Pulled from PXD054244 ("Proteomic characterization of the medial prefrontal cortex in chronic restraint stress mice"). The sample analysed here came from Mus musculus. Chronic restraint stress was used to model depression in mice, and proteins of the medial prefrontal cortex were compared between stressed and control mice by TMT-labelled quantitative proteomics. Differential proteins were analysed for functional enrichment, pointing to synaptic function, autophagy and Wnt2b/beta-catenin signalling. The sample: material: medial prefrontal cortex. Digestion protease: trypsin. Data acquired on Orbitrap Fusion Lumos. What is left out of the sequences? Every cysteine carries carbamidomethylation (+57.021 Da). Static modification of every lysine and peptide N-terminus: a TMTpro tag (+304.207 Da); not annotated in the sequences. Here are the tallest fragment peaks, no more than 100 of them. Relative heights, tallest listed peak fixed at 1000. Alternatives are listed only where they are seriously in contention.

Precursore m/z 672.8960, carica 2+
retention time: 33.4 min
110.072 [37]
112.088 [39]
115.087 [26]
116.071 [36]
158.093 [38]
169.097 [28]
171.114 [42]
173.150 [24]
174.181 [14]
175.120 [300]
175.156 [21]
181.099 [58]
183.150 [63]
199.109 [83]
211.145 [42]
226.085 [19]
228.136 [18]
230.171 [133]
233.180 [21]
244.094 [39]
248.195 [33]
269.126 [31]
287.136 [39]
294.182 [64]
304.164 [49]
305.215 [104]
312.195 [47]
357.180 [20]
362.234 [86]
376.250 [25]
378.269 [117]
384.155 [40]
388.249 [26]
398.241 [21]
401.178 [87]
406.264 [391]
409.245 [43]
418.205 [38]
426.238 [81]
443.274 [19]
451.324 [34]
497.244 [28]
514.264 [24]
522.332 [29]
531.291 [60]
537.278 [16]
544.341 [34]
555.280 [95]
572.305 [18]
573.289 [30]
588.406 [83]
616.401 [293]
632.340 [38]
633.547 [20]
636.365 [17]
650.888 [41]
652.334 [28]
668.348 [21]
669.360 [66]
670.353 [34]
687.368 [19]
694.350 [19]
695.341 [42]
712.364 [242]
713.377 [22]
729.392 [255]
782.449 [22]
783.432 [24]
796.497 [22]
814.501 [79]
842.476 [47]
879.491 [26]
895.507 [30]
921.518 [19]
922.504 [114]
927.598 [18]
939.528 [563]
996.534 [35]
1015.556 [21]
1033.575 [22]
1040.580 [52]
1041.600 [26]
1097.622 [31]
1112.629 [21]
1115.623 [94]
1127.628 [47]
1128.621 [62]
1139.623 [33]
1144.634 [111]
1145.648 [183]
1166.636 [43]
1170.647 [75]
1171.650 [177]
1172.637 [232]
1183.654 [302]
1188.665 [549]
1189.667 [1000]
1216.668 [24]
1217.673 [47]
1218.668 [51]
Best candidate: TPLPTLNER
Confidence in the match: 99%
Alternative assignments: -
Modifications: only the fixed ones
Molecular formula: C53[13C]7H102N14[15N]2O18
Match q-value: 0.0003
Source protein: Serine/threonine-protein kinase MARK2 (Mark2, Q05512)
Neutral mass: 1343.777 Da
Assignments: 175.12: y1, 304.16: y2, 418.21: y3, 531.29: y4, 632.34: y5, 729.39: y6, 842.48: y7, 939.53: y8, 406.26: b1, 616.40: b3, 814.50: b5, 927.60: b6, 158.09: y1-NH3, 287.14: y2-NH3, 401.18: y3-NH3, 514.26: y4-NH3, 712.36: y6-NH3, 921.52: y8-H2O, 922.50: y8-NH3, 796.50: b5-H2O, 378.27: a1, 588.41: a3, 294.18: internal-LPT-H2O, 312.20: internal-LPT, 357.18: internal-LNE, 409.25: internal-PLPT, 426.24: internal-PTLN, 522.33: internal-PLPTL, 555.28: internal-PTLNE, 112.09: immonium R-NH3, 305.22: whole tag